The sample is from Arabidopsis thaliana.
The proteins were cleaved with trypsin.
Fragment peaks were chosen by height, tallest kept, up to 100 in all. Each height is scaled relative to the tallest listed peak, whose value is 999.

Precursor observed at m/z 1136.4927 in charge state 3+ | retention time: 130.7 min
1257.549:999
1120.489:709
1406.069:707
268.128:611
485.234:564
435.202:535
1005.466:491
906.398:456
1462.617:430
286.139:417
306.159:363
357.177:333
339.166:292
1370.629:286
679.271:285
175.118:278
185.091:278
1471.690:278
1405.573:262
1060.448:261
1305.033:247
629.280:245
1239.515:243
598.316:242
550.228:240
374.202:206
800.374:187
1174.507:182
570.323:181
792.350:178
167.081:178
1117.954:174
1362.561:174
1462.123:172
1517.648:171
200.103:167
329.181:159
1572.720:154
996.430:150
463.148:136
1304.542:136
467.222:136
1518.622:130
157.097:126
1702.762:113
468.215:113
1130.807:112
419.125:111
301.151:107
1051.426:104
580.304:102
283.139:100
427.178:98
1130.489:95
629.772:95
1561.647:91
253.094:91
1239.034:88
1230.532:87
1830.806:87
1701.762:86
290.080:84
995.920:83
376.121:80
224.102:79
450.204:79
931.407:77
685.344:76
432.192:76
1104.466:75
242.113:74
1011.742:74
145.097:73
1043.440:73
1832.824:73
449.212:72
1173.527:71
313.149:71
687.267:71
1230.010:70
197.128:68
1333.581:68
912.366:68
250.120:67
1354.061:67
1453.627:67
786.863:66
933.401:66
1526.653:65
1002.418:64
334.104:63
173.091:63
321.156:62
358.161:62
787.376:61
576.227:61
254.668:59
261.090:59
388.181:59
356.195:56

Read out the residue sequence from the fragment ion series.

Precursor at m/z 1136.4927 and 3+, hence neutral mass 3406.456 Da.

The y ions, taken from the C-terminus, build up from water plus a proton (19.018):
y1 175.118: +156.100 = R
y2 306.159: +131.041 = M
y3 435.202: +129.043 = E
y4 550.228: +115.026 = D
y5 679.271: +129.043 = E
y6 792.350: +113.079 = L/I
y7 906.398: +114.048 = N
y8 1005.466: +99.068 = V
y9 1120.489: +115.023 = D
y10 1257.549: +137.060 = H
y11 1370.629: +113.080 = L/I
y12 1471.690: +101.061 = T
y13 1572.720: +101.030 = T
y14 1701.762: +129.042 = E
y15 1830.806: +129.044 = E
Step from the last y ion to MH+: 1576.66 = a stretch that the mass alone does not identify

b series, read from the N-terminus, starting from a proton (1.007):
b2 185.091: +184.084 = possibly P + S
b3 286.139: +101.048 = T
b4 357.177: +71.038 = A
b5 485.234: +128.057 = Q
b6 598.316: +113.082 = L/I
b7 685.344: +87.028 = S
b8 800.374: +115.030 = D
b9 931.407: +131.033 = M
b10 1060.448: +129.041 = E
b11 1173.527: +113.079 = L/I

Given the precursor mass, the b ion at 1173.527 and the y ion at 1830.806 break bonds that are 404.14 apart: a stretch that the mass alone does not identify

Partial sequence: <gap 184.084>TAQLSDMEL<gap 404.14>EETTLHDVNLEDEMR. Read L as L or I.

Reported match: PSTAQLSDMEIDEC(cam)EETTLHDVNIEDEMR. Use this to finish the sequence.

184.084 = PS (calculated 184.085)
404.14 = DEC(cam) (calculated 404.100)
Peptide mass: 3406.449 Da (calculated).

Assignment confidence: 99%
Peaks accounted for:
m/z 145.097: internal-TA-CO
m/z 157.097: a2
m/z 167.081: b2-H2O
m/z 173.091: internal-TA
m/z 175.118: y1
m/z 185.091: b2
m/z 200.103: internal-AQ
m/z 253.094: internal-HD
m/z 261.090: internal-ME
m/z 268.128: b3-H2O
m/z 283.139: internal-TAQ-H2O
m/z 286.139: b3
m/z 290.080: internal-EC(cam)
m/z 301.151: internal-TAQ
m/z 306.159: y2
m/z 329.181: a4
m/z 334.104: internal-SDM
m/z 339.166: b4-H2O
m/z 357.177: b4
m/z 358.161: internal-EID
m/z 388.181: internal-STAQ
m/z 435.202: y3
m/z 463.148: internal-SDME
m/z 467.222: b5-H2O
m/z 468.215: b5-NH3
m/z 485.234: b5
m/z 550.228: y4
m/z 570.323: a6
m/z 580.304: b6-H2O
m/z 598.316: b6
m/z 629.280: y10^2
m/z 679.271: y5
m/z 685.344: b7
m/z 786.863: y13^2
m/z 792.350: y6
m/z 800.374: b8
m/z 906.398: y7
m/z 931.407: b9
m/z 995.920: y16^2
m/z 996.430: y16^2 13C
m/z 1005.466: y8
m/z 1043.440: b10-NH3
m/z 1051.426: y17-H2O^2
m/z 1060.448: b10
m/z 1117.954: y18^2
m/z 1120.489: y9
m/z 1130.489: precursor-H2O^3
m/z 1130.807: precursor-NH3^3
m/z 1173.527: b11
m/z 1174.507: y19^2
m/z 1230.010: y20-H2O^2
m/z 1230.532: y20-NH3^2
m/z 1239.034: y20^2
m/z 1257.549: y10
m/z 1304.542: y21^2
m/z 1305.033: y21^2 13C
m/z 1370.629: y11
m/z 1405.573: y23^2
m/z 1406.069: y23^2 13C
m/z 1453.627: y24-NH3^2
m/z 1462.123: y24^2
m/z 1462.617: y24^2 13C
m/z 1471.690: y12
m/z 1517.648: y25-NH3^2
m/z 1561.647: y26^2
m/z 1572.720: y13
m/z 1701.762: y14
m/z 1702.762: y14 13C
m/z 1830.806: y15